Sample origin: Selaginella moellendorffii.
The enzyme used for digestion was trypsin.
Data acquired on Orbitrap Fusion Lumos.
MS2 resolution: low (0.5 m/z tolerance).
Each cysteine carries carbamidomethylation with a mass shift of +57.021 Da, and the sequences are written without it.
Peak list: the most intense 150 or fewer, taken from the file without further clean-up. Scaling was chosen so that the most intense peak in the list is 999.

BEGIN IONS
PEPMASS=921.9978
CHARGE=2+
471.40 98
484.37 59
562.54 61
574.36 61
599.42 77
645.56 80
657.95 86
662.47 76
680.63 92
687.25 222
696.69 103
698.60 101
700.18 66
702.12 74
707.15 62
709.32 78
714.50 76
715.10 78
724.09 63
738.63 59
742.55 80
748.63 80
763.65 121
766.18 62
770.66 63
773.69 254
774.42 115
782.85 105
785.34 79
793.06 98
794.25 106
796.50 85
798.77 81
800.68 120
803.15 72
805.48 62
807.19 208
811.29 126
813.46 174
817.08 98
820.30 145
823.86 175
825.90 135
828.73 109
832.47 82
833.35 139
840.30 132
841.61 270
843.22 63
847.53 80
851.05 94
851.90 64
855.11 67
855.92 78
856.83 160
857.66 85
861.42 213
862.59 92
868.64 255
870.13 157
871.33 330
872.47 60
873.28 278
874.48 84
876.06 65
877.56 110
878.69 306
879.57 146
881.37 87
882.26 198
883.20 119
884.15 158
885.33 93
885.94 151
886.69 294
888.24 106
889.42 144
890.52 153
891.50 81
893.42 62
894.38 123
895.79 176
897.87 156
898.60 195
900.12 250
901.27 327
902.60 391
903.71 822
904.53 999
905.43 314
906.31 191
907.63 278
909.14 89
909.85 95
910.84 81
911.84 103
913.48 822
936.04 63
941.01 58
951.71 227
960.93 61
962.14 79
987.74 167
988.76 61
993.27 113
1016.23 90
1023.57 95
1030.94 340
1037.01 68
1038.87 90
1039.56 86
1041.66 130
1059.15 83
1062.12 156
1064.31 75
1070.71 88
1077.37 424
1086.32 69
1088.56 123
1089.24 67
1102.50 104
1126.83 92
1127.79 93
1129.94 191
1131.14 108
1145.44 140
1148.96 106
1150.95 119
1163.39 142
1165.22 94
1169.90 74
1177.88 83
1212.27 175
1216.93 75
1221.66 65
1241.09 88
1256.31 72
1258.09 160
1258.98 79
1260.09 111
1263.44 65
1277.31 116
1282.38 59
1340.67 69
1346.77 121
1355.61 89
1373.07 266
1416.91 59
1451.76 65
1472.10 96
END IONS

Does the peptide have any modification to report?
No modification to report.

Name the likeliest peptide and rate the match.
#1 NEQVDQVKEGTTIIIR, probability 99%

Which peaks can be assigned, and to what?
- b4, 471.40
- y12 2+, 687.25
- b6, 714.50
- y7, 773.69
- b7-NH3, 796.50
- b7, 813.46
- y8, 902.60
- p-H2O 2+, 913.48
- y9, 1030.94
- b9, 1070.71
- b10, 1127.79
- y10, 1129.94
- y11, 1258.09
- y11 iso1, 1258.98
- y12, 1373.07
- y13, 1472.10